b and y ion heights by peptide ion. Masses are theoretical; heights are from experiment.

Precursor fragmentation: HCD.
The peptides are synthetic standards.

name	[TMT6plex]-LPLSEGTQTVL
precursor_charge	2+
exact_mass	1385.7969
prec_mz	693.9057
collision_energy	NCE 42
mass intensity assignment
132.10 3 y1
231.17 13 y2
343.25 100 b1
440.31 12 b2
553.39 62 b3
640.42 48 b4
769.47 38 b5
826.49 42 b6
927.53 19 b7

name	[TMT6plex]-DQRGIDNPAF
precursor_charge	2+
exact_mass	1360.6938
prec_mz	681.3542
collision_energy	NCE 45
mass intensity assignment
166.09 10 y1
237.12 9 y2
334.18 11 y3
345.20 81 b1
400.23 8 b5^2
457.75 100 b6^2
473.26 15 b2
514.77 26 b7^2
563.30 12 b8^2
598.81 1 b9^2
629.36 2 b3
686.38 3 b4
799.46 3 b5
914.49 9 b6
1017.51 4 y9
1028.53 6 b7

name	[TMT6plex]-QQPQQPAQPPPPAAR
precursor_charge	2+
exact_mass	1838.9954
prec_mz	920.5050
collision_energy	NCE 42
mass intensity assignment
175.12 19 y1
246.16 4 y2
317.19 2 y3
353.21 2 y7^2
358.23 100 b1
414.25 9 y4
486.29 87 b2
511.30 18 y5
583.34 4 b3
608.35 23 y6
705.40 74 y7
711.40 21 b4
833.46 4 y8
839.46 32 b5
904.50 6 y9
936.51 2 b6
1001.55 43 y10
1007.55 8 b7
1129.61 5 y11
1135.61 9 b8
1257.67 3 y12
1354.72 28 y13
1482.78 3 y14

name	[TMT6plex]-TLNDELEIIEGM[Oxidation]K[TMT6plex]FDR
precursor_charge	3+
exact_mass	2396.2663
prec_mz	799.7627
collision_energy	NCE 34
mass intensity assignment
175.12 100 y1
290.15 4 y2
331.22 22 b1
397.74 10 y4^2
437.21 6 y3
444.30 12 b2
499.77 29 y6^2
558.34 8 b3
564.29 4 y7^2
620.83 5 y8^2
673.37 40 b4
677.37 13 y9^2
741.89 2 y10^2
798.44 5 y11^2
802.41 41 b5
862.96 7 y12^2
915.50 13 b6
920.47 1 y13^2
977.49 3 y14^2
998.53 4 y6
1034.04 3 y15^2
1044.54 30 b7
1112.08 15 b15^2
1127.57 4 y7
1157.63 10 b8
1240.66 2 y8
1270.71 3 b9
1399.75 3 b10

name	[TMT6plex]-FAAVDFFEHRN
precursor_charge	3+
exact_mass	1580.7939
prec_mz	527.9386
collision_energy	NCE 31
mass intensity assignment
133.06 1 y1
213.61 13 y3^2
278.14 5 y4^2
289.16 13 y2
351.67 27 y5^2
377.24 5 b1
425.20 42 y6^2
426.22 52 y3
448.28 21 b2
482.72 14 y7^2
519.31 100 b3
532.25 3 y8^2
555.26 58 y4
618.38 25 b4
647.33 2 b9^2
702.33 37 y5
733.41 87 b5
849.40 10 y6
880.48 21 b6
964.43 11 y7
1027.55 2 b7
1156.59 2 b8

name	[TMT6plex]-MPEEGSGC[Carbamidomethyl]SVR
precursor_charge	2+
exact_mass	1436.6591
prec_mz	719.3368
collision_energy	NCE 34
mass intensity assignment
175.12 28 y1
361.21 86 b1
539.24 5 y10^2
578.27 4 y5
587.31 7 b3
716.35 9 b4
722.33 16 y7
773.37 3 b5
851.37 13 y8
917.42 4 b7
980.41 4 y9
1077.45 100 b8
1164.49 6 b9
1263.55 7 b10

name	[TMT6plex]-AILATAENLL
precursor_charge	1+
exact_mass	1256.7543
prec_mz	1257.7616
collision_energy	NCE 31
mass intensity assignment
301.21 39 b1
414.29 78 b2
527.38 94 b3
598.41 100 b4
699.46 79 b5
770.50 47 b6
899.54 67 b7
1013.58 68 b8
1126.67 38 b9

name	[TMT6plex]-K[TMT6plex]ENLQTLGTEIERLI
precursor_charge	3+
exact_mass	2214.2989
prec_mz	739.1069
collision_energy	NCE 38
mass intensity assignment
132.10 4 y1
245.19 6 y2
294.22 9 b1^2
358.74 22 b2^2
401.29 15 y3
415.76 51 b3^2
472.30 30 b4^2
530.33 6 y4
536.33 100 b5^2
586.86 61 b6^2
643.41 43 y5
671.91 21 b8^2
722.43 14 b9^2
772.46 10 y6
786.95 35 b10^2
830.51 7 b3
843.50 9 b11^2
873.50 14 y7
908.02 8 b12^2
930.53 59 y8
943.60 8 b4
1043.61 29 y9
1144.66 28 y10
1272.72 16 y11

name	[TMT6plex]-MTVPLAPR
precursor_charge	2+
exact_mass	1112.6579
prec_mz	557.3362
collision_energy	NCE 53
mass intensity assignment
175.12 40 y1
272.17 25 y2
343.21 7 y3
361.21 57 b1
456.29 2 y4
462.26 100 b2
553.35 11 y5
561.33 68 b3
652.41 2 y6
658.38 2 b4
753.46 2 y7
771.46 2 b5

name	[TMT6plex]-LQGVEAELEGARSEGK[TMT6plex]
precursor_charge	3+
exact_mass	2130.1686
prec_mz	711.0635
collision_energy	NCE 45
mass intensity assignment
325.19 1 y4^2
343.25 100 b1
376.28 28 y1
403.24 3 y5^2
433.30 77 y2
438.76 4 y6^2
467.27 42 y7^2
471.31 61 b2
528.33 85 b3
531.79 4 y8^2
562.34 30 y3
588.33 17 y9^2
627.40 60 b4
649.37 65 y4
652.85 2 y10^2
688.37 12 y11^2
741.91 1 b12^2
752.89 4 y12^2
756.45 99 b5
802.43 3 y13^2
805.47 3 y5
827.48 51 b6
830.94 8 y14^2
849.95 1 b14^2
876.51 2 y6
878.46 2 b15^2
894.97 7 y15^2
933.53 15 y7
956.53 71 b7
1062.57 7 y8
1069.61 10 b8
1175.66 10 y9
1198.65 7 b9
1255.67 3 b10
1326.71 3 b11
1375.74 9 y11
1504.78 15 y12
1603.85 2 y13
1660.87 5 y14

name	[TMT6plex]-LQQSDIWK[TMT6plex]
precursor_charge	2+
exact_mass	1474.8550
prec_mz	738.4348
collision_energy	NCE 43
mass intensity assignment
343.25 83 b1
376.28 67 y1
471.31 60 b2
562.36 56 y2
599.37 23 b3
675.44 31 y3
686.40 10 b4
790.47 7 y4
801.43 100 b5
877.50 10 y5
914.51 13 b6
1005.56 4 y6
1100.59 3 b7
1133.62 3 y7